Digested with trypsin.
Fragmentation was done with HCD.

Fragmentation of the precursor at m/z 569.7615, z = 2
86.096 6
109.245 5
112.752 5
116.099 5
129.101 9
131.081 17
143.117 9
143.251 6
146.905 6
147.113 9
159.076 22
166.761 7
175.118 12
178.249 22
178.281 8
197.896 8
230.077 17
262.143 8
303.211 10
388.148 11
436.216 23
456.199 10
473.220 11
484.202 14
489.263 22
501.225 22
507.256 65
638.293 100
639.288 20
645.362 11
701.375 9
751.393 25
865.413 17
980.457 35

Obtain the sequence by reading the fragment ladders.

A neutral mass of 1137.508 Da follows from the precursor at m/z 569.7615 with charge 2+.

y ions: C-terminus first, starting mass water plus a proton (19.018):
y1 175.118: +156.100 = R
y ion 436.216: +261.098 = a gap consistent with F + N, or M(+15.99) + N
y ion 507.256: +71.040 = A
y ion 638.293: +131.037 = M
y ion 865.413: +227.120 = a gap consistent with A + R, or L/I + N, or Q + V
y ion 980.457: +115.044 = D
Last y ion to MH+: 158.06 = a gap consistent with A + S, or G + T

b series, read from the N-terminus, starting from a proton (1.007):
b2 159.076: +158.069 = a gap consistent with A + S, or G + T
b4 388.148: +229.072 = a gap consistent with D + N
b5 501.225: +113.077 = L/I

From b 388.148, y 865.413 and the neutral mass: 114.04 = N

These singly charged ions give only part of the sequence: {158.069}DNLMA{261.098}R. L = Leu or Ile.

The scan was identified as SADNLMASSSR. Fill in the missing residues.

- SA: calculated 158.069, observed 158.069
- SSS: calculated 261.096, observed 261.098
Whole peptide: calculated 1137.508 Da, measured 1137.508.

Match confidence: 0.99
Fragment ions:
imm. L/I	86.10
a2	131.08
b2	159.08
y1	175.12
int(DN)	230.08
b4	388.15
y4	436.22
b5-NH3	484.20
b5	501.23
y5	507.26
y6	638.29
y8	865.41
y9	980.46